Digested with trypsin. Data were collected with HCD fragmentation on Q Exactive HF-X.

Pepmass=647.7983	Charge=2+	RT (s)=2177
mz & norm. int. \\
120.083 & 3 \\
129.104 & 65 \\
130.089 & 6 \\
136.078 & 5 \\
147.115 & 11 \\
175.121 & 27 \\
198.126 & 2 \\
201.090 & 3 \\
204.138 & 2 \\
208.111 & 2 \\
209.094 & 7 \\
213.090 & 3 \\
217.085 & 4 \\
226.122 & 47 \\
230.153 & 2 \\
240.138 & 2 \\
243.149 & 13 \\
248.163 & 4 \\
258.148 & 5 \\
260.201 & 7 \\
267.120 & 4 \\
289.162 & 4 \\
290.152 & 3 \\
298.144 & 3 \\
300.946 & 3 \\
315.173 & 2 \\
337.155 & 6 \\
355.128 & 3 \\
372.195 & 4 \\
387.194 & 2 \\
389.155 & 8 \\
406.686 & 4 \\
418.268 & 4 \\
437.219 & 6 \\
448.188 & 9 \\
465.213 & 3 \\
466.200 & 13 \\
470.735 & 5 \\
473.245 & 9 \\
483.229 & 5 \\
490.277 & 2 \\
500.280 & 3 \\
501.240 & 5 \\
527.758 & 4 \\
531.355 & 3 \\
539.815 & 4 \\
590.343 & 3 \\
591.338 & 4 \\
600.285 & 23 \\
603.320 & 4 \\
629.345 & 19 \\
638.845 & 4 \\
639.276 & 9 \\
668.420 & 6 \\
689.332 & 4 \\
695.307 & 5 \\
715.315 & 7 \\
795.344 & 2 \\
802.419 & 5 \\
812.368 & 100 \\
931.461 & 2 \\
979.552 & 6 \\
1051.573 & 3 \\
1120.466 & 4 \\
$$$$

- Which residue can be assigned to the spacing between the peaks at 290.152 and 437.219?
  It works out to 147.067, which fits phenylalanine (F) (residue mass 147.068).

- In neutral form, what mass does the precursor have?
  1293.582 Da, found by subtracting 1.00728 from the m/z and multiplying the difference by 2.

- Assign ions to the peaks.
  120.083 F immonium
136.078 Y immonium
175.121 y1
213.090 a2
243.149 internal NK
290.152 y2
355.128 b3
372.195 internal ENK
406.686 y6++
437.219 y3
465.213 b4-H2O
466.200 b4-NH3
470.735 y7++
483.229 b4
527.758 y8++
600.285 y4
639.276 prec-NH3++
695.307 b6
715.315 y5
795.344 y6-NH3
812.368 y6
1120.466 b9

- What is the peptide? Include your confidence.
  (-17.03)-QENKPDYFDR - 99%

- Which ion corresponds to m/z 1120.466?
  m/z 1120.466 is labelled b9, which refers to the first 9 residues (QENKPDYFD), charge 1+.

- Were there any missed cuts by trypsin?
  None present.